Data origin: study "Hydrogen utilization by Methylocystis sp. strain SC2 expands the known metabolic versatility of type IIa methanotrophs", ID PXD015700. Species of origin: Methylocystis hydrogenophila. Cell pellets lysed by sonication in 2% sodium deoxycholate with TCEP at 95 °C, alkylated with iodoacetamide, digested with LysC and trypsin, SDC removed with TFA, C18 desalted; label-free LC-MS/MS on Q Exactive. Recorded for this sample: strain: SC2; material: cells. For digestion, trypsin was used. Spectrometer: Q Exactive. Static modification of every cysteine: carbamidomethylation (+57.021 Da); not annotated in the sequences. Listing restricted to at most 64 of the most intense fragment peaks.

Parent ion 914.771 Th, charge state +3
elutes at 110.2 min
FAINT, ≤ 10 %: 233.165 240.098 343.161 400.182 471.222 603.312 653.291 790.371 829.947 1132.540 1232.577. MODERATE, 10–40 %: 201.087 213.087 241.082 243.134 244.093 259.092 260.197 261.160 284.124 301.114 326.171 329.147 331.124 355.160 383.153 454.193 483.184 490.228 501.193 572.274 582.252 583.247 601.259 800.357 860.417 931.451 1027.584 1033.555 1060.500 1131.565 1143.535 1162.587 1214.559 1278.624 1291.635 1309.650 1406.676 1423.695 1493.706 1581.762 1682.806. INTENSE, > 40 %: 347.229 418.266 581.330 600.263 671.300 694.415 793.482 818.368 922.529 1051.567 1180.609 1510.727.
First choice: AEQGDVAFLETASNEEEEVLYASIK (confident)
Calculated monoisotopic mass: 2741.2920 Da; Cleavages seen: 21 of 24; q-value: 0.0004; Order not shown by the fragments: A1-E2, G4-D5, I24-K25
Peak labels:
* 201.087 = b2
* 233.165 = internal FL-CO
* 241.082 = internal EE-H2O
* 243.134 = internal LE
* 244.093 = internal NE
* 259.092 = internal EE
* 260.197 = y2
* 261.160 = internal FL
* 301.114 = internal QGD
* 329.147 = b3
* 331.124 = internal SNE
* 343.161 = internal GDVA
* 347.229 = y3
* 400.182 = internal QGDV
* 418.266 = y4
* 483.184 = b5-H2O
* 501.193 = b5
* 581.330 = y5
* 582.252 = b6-H2O
* 600.263 = b6
* 653.291 = b7-H2O
* 671.300 = b7
* 694.415 = y6
* 790.371 = a8
* 793.482 = y7
* 800.357 = b8-H2O
* 818.368 = b8
* 922.529 = y8
* 931.451 = b9
* 1033.555 = y9-H2O
* 1051.567 = y9
* 1060.500 = b10
* 1143.535 = b11-H2O
* 1180.609 = y10
* 1214.559 = b12-H2O
* 1232.577 = b12
* 1291.635 = y11-H2O
* 1309.650 = y11
* 1406.676 = y12-NH3
* 1423.695 = y12
* 1493.706 = y13-NH3
* 1510.727 = y13
* 1581.762 = y14
* 1682.806 = y15